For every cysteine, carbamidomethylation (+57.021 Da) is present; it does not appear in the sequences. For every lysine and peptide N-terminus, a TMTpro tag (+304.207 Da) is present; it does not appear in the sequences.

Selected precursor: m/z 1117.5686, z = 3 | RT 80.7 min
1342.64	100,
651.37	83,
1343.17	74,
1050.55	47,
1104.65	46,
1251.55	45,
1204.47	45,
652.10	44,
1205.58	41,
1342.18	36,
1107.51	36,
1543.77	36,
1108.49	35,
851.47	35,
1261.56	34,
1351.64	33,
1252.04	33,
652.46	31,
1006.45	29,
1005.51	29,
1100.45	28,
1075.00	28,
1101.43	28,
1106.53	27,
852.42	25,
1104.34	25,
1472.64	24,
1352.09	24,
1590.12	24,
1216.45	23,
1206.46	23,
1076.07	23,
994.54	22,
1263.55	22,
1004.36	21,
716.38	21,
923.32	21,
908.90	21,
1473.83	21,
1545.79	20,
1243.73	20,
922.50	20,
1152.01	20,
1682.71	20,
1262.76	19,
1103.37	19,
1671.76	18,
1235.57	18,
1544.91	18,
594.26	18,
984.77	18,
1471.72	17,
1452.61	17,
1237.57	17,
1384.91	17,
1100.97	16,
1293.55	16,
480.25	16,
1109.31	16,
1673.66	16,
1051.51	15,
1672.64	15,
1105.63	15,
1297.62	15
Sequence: SSFQSYVTGPIAQGSSTLQGGAATVGGSQFR, probability 0.90
Modifications: only the fixed ones; Calculated monoisotopic mass: 3349.6863 Da; Precursor mass error: -0.7 ppm; Matched intensity: 27%; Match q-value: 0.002; Protein: Htaa domain-containing protein (KY5_2269c, A0A291Q726); Position in protein: 50-80
Interpreted peaks:
1342.64	100 n/a,
651.37	83 y6,
1343.17	74 n/a,
1050.55	47 y11,
1104.65	46 n/a,
1251.55	45 n/a,
1204.47	45 b8,
652.10	44 n/a,
1205.58	41 b8 iso1,
1342.18	36 n/a,
1107.51	36 y12,
1543.77	36 n/a,
1108.49	35 n/a,
851.47	35 y8,
1261.56	34 b9,
1351.64	33 n/a,
1252.04	33 n/a,
652.46	31 n/a,
1006.45	29 n/a,
1005.51	29 n/a,
1100.45	28 n/a,
1075.00	28 n/a,
1101.43	28 n/a,
1106.53	27 n/a,
852.42	25 n/a,
1104.34	25 n/a,
1472.64	24 n/a,
1352.09	24 n/a,
1590.12	24 n/a,
1216.45	23 n/a,
1206.46	23 n/a,
1076.07	23 n/a,
994.54	22 n/a,
1263.55	22 n/a,
1004.36	21 b6,
716.38	21 n/a,
923.32	21 n/a,
908.90	21 n/a,
1473.83	21 n/a,
1545.79	20 n/a,
1243.73	20 b9-H2O,
922.50	20 y9,
1152.01	20 n/a,
1682.71	20 n/a,
1262.76	19 b9 iso1,
1103.37	19 b7,
1671.76	18 n/a,
1235.57	18 y13,
1544.91	18 n/a,
594.26	18 y5,
984.77	18 n/a,
1471.72	17 b11,
1452.61	17 n/a,
1237.57	17 n/a,
1384.91	17 n/a,
1100.97	16 n/a,
1293.55	16 n/a,
480.25	16 n/a,
1109.31	16 n/a,
1673.66	16 n/a,
1051.51	15 y11 iso1,
1672.64	15 n/a,
1105.63	15 n/a,
1297.62	15 n/a

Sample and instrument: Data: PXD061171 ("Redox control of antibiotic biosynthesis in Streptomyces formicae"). Taxon: Streptomyces formicae. Recorded for this sample: material: whole-cell biomass; medium: SFM agar; time: 5 days growth. Protease used: trypsin. The peptide ions were fragmented by CID; the mass spectrometer was Orbitrap Eclipse. Fragment tolerance: 0.5 m/z.